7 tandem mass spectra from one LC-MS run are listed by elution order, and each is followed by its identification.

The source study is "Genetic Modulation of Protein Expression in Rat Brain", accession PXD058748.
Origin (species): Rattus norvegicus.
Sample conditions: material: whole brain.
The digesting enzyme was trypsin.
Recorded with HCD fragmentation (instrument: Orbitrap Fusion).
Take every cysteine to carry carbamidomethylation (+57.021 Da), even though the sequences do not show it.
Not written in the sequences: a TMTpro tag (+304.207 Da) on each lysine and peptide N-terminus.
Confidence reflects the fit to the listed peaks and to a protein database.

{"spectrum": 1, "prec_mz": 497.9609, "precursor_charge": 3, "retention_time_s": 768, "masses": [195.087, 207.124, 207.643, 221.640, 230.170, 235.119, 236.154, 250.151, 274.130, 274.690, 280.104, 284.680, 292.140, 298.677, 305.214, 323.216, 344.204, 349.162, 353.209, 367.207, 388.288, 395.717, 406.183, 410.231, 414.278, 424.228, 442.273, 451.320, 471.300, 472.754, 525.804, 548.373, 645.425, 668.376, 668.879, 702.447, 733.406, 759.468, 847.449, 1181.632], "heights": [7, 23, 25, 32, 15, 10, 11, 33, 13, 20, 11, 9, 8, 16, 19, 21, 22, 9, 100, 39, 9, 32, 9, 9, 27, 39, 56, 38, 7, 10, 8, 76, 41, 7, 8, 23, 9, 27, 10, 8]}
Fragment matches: 451.320 y1, 548.373 y2, 274.690 y2++, 645.425 y3, 323.216 y3++, 702.447 y4, 759.468 y5, 525.804 y8++, 442.273 b1, 221.640 b1++, 250.151 b2++, 298.677 b3++, 733.406 b4, 367.207 b4++, 395.717 b5++, 847.449 b6, 424.228 b6++, 472.754 b7++, 414.278 a1, 471.300 a2, 195.087 int HG, 207.124 int PH-CO, 235.119 int PH, 292.140 int GPH, 349.162 int GPHG, 305.214 cleaved tag
First choice: HGPHGGPPK
P(correct): 0.99
Could also be: -
Formula: C55[13C]14H108N16[15N]4O16
Bond coverage: 8 of 8
Order taken from the database: none

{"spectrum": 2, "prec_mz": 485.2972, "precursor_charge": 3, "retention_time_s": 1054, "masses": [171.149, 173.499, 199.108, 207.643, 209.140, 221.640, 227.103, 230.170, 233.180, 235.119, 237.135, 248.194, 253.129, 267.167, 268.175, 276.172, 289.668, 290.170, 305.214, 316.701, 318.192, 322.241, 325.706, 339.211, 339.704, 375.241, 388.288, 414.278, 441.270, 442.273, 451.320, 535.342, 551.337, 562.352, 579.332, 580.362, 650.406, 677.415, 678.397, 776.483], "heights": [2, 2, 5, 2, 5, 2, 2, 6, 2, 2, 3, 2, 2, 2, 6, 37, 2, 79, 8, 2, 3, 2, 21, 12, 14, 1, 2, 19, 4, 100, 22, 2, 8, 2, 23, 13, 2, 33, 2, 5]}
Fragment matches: 451.320 y1, 580.362 y2, 677.415 y3, 339.211 y3++, 776.483 y4, 442.273 b1, 221.640 b1++, 579.332 b2, 290.170 b2++, 678.397 b3, 339.704 b3++, 562.352 y2-H2O, 414.278 a1, 551.337 a2, 650.406 a3, 199.108 int PE-CO, 209.140 int HV-CO, 227.103 int PE, 237.135 int HV, 305.214 cleaved tag
First choice: HHVVPEK
P(correct): 0.99
Could also be: -
Formula: C54[13C]14H110N14[15N]4O16
Bond coverage: 6 of 6
Order taken from the database: none

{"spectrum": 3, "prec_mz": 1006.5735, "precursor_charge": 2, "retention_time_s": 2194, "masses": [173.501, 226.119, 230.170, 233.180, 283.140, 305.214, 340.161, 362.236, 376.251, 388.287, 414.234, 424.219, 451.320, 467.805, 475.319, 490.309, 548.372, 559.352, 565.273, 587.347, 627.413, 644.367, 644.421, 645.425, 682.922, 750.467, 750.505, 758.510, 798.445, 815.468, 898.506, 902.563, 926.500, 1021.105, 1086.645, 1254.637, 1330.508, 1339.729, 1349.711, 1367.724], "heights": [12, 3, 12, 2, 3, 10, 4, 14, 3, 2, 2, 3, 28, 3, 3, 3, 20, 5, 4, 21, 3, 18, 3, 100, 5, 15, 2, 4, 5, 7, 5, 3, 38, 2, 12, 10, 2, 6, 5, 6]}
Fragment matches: 451.320 y1, 548.372 y2, 645.425 y3, 758.510 y4, 902.563 y6, 1086.645 y8, 362.236 b1, 587.347 b3, 644.367 b4, 798.445 b6, 926.500 b7, 1254.637 b11, 1367.724 b12, 627.413 y3-H2O, 1349.711 b12-H2O, 559.352 a3, 898.506 a7, 1339.729 a12, 226.119 int PQ, 283.140 int PQG, 340.161 int QGPG, 565.273 int PQGPGQ, 305.214 cleaved tag
First choice: GPQGPGQPSGSLPPK
P(correct): 0.99
Could also be: -
Formula: C77[13C]14H148N20[15N]4O26
Bond coverage: 10 of 14
Order taken from the database: P2-Q3, P5-G6, P8-S9, G10-S11

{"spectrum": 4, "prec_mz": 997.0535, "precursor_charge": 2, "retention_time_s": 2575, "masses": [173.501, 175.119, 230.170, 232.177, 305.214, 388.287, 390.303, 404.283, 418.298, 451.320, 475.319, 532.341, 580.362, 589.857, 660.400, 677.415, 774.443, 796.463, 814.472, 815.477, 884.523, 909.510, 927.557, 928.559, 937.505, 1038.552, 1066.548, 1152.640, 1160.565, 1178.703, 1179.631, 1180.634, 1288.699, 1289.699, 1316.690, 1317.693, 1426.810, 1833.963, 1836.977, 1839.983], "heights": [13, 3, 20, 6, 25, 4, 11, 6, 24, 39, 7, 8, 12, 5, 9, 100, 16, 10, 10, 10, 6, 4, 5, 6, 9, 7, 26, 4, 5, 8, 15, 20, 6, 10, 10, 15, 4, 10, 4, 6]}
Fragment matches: 451.320 y1, 580.362 y2, 677.415 y3, 814.472 y4, 927.557 y5, 418.298 b1, 475.319 b2, 532.341 b3, 660.400 b4, 774.443 b5, 937.505 b6, 1066.548 b7, 1179.631 b8, 1316.690 b9, 796.463 y4-H2O, 390.303 a1, 909.510 a6, 1038.552 a7, 1288.699 a9, 305.214 cleaved tag, 815.477 y4 iso1, 1180.634 b8 iso1, 1317.693 b9 iso1
First choice: LGGQNYELHPEK
P(correct): 0.99
Could also be: -
Formula: C77[13C]14H143N19[15N]4O26
Bond coverage: 11 of 11
Order taken from the database: none

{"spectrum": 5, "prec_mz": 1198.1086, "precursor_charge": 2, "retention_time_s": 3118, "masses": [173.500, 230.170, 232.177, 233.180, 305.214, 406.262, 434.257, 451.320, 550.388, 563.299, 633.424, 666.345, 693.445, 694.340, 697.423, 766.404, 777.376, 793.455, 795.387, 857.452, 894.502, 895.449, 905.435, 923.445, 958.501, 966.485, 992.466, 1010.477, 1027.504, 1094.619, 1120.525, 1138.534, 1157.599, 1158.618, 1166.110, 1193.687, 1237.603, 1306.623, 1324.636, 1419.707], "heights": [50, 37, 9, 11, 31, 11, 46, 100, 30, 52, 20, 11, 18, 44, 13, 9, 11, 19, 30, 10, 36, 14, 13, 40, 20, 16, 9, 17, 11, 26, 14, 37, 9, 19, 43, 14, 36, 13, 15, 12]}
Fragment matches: 451.320 y1, 550.388 y2, 697.423 y3, 857.452 y4, 958.501 y5, 1158.618 y7, 434.257 b1, 563.299 b2, 694.340 b3, 795.387 b4, 923.445 b5, 1010.477 b6, 1138.534 b7, 1237.603 b8, 1324.636 b9, 633.424 y3-CH4SO, 793.455 y4-CH4SO, 894.502 y5-CH4SO, 1094.619 y7-CH4SO, 1193.687 y8-CH4SO, 777.376 b4-H2O, 905.435 b5-H2O, 992.466 b6-H2O, 1120.525 b7-H2O, 1306.623 b9-H2O, 1419.707 b10-H2O, 406.262 a1, 666.345 a3, 895.449 a5, 1166.110 parent-CH4SO++, 305.214 cleaved tag
First choice: EEMTQSQVSITCM(ox)VK
P(correct): 0.99
Could also be: -
Formula: C87[13C]14H173N21[15N]4O34S3
Bond coverage: 14 of 14
Order taken from the database: none

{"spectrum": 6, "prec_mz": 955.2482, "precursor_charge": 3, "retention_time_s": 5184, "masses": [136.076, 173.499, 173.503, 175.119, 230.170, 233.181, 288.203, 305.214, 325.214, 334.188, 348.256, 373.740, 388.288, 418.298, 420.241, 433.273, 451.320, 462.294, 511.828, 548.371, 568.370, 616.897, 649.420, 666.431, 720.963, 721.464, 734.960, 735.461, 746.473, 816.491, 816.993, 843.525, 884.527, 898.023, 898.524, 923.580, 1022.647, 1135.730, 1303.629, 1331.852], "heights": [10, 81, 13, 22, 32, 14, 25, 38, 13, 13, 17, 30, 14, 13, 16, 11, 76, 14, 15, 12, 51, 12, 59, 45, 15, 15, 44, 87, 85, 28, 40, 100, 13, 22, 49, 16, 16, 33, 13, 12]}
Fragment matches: 451.320 y1, 649.420 y3, 325.214 y3++, 746.473 y4, 373.740 y4++, 843.525 y5, 923.580 b3, 462.294 b3++, 1022.647 b4, 511.828 b4++, 1135.730 b5, 568.370 b5++, 616.897 b6++, 1331.852 b7, 666.431 b7++, 734.960 b8++, 816.491 b9++, 898.023 b10++, 334.188 int PVH, 136.076 imm Y, 305.214 cleaved tag, 816.993 b9++ iso1
First choice: KADVIPVHYYLIPPPTK
P(correct): 0.99
Could also be: -
Formula: C119[13C]21H222N24[15N]6O32
Bond coverage: 12 of 16
Order taken from the database: K1-D3, P15-T16

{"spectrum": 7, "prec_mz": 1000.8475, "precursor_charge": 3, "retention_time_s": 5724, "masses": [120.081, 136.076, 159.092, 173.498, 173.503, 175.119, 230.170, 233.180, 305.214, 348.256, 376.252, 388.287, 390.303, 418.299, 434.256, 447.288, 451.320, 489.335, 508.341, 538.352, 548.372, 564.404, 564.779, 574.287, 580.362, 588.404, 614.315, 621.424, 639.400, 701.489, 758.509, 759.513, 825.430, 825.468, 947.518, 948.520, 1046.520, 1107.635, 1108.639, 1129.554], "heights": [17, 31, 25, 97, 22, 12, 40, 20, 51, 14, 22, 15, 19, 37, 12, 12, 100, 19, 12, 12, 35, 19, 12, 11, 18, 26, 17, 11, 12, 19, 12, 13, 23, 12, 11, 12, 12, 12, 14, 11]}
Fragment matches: 451.320 y1, 580.362 y2, 825.468 y5, 418.299 b1, 825.430 b4, 390.303 a1, 120.081 imm F, 136.076 imm Y, 305.214 cleaved tag
First choice: IYEDYGTVFDQLVAEQSGTEK
P(correct): 0.90
Could also be: -
Formula: C122[13C]14H208N26[15N]4O45
Bond coverage: 5 of 20
Order taken from the database: Y2-D4, Y5-Q16, S17-T19